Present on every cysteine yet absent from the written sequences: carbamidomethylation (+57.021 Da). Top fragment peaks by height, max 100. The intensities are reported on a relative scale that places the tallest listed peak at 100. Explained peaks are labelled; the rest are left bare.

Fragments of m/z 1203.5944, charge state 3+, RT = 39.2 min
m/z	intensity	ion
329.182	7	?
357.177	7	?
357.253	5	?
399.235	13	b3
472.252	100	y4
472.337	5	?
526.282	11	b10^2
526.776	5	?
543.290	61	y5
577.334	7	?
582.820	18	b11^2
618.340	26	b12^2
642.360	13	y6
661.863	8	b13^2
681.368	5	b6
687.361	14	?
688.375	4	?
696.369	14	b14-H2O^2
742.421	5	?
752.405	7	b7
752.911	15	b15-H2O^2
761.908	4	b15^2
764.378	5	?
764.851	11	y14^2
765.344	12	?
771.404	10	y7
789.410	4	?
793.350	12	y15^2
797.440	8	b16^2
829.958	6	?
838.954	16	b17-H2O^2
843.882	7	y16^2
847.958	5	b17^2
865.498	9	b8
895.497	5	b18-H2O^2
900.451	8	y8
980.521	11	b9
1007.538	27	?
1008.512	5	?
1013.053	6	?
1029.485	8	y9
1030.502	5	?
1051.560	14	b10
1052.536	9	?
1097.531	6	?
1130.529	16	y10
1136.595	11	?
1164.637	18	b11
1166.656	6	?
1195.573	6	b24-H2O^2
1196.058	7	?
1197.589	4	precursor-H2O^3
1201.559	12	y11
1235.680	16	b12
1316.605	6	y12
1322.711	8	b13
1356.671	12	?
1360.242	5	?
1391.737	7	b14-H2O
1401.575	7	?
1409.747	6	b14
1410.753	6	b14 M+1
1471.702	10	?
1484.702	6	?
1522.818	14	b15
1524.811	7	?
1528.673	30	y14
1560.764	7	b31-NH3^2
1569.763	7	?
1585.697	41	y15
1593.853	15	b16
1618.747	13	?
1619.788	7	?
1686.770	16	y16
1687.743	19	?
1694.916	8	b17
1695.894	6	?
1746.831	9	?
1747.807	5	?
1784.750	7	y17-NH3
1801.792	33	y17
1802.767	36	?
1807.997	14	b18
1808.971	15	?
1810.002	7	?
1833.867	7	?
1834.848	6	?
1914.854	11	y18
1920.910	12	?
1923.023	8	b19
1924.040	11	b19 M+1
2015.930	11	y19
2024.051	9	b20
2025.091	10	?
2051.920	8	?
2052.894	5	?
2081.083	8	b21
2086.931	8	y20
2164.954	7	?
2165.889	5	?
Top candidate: RELPNAALDALASSLATLDTGPDDATEEEVAPEAR
Reliability: firm
Modifications: none | Molecular formula: C151H246N42O60 | Theoretical neutral mass: 3607.7489 Da | Precursor mass error: +3.4 ppm | Bonds covered: 26 of 34 | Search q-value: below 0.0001 | Source protein: Vegetative protein (MXAN_3496, Q1D6N3) | Position in protein: 45-79 | Protein's organism: Myxococcus xanthus
Probably co-isolated: GEGIMSSQFDGYEPWFGYIPK/2 at m/z 1204.54, with b4 357.177, y3 357.253, y5 577.334, y8 1007.538, y11 1356.671, b13 1401.575, y14 1746.831, y17 2051.920

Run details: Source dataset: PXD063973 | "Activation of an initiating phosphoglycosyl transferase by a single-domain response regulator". Source species: Myxococcus xanthus DK 1622. Experimental condition: strain: DK1622 background; material: cells. Protein cleavage by trypsin. The instrument in this experiment was Orbitrap Exploris 480; ions were fragmented by HCD.